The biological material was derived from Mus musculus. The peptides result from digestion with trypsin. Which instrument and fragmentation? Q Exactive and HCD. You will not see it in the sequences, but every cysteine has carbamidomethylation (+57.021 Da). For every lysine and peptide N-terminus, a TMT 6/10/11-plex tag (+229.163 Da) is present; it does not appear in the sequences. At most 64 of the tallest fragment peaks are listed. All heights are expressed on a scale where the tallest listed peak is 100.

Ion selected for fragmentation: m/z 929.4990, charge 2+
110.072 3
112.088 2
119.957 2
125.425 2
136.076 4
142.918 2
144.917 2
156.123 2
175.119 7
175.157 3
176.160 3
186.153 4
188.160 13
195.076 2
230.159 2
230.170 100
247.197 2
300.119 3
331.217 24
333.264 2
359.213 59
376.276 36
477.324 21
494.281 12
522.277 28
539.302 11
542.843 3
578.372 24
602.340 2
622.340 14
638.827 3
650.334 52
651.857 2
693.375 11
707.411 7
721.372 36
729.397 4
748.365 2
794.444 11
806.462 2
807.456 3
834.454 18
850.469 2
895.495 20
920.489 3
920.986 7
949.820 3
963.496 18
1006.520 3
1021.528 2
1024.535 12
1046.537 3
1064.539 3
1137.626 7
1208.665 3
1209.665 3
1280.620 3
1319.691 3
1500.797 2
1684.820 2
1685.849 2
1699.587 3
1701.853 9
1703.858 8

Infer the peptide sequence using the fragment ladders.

With m/z 929.4990 and charge 2+, the precursor has a neutral mass of 1856.983 Da.

y series, C-terminal end first, starting from the mass of water plus a proton (19.018):
y1 376.276: +357.258 = K(+229.16)
y2 477.324: +101.048 = T
y3 578.372: +101.048 = T
y4 707.411: +129.039 = E
y5 794.444: +87.033 = S
y6 895.495: +101.051 = T
y7 1024.535: +129.040 = E
y8 1137.626: +113.091 = L/I
y9 1208.665: +71.039 = A
From the last y ion to the whole peptide (MH+): 649.33 = an unresolved gap

b ions read from the N-terminal end; the starting point is a proton (1.007):
b1 359.213: +358.206 = E with the terminal +229.16
b2 522.277: +163.064 = Y
b3 650.334: +128.057 = Q
b4 721.372: +71.038 = A
b5 834.454: +113.082 = L/I
b6 963.496: +129.042 = E
b7 1064.539: +101.043 = T
b9 1280.620: +216.081 = possibly D + T, or E + S
What remains between the final b ion and the whole peptide (MH+, less water)? 559.36 = an unresolved gap

So the match is EYQALETSETTK, and its mass works out to 1856.977 Da. These steps cannot tell L from I.

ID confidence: secure, 99%
Explained peaks:
| m/z | ion |
|---|---|
| 136.076 | immonium Y |
| 230.170 | intact tag |
| 331.217 | a1 |
| 359.213 | b1 |
| 376.276 | y1 |
| 477.324 | y2 |
| 494.281 | a2 |
| 522.277 | b2 |
| 578.372 | y3 |
| 622.340 | a3 |
| 650.334 | b3 |
| 693.375 | a4 |
| 707.411 | y4 |
| 721.372 | b4 |
| 794.444 | y5 |
| 806.462 | a5 |
| 834.454 | b5 |
| 895.495 | y6 |
| 920.489 | p-H2O++ |
| 920.986 | p-NH3++ |
| 963.496 | b6 |
| 1006.520 | y7-H2O |
| 1024.535 | y7 |
| 1046.537 | b7-H2O |
| 1064.539 | b7 |
| 1137.626 | y8 |
| 1208.665 | y9 |
| 1209.665 | y9 13C |
| 1280.620 | b9 |
| 1319.691 | y10-NH3 |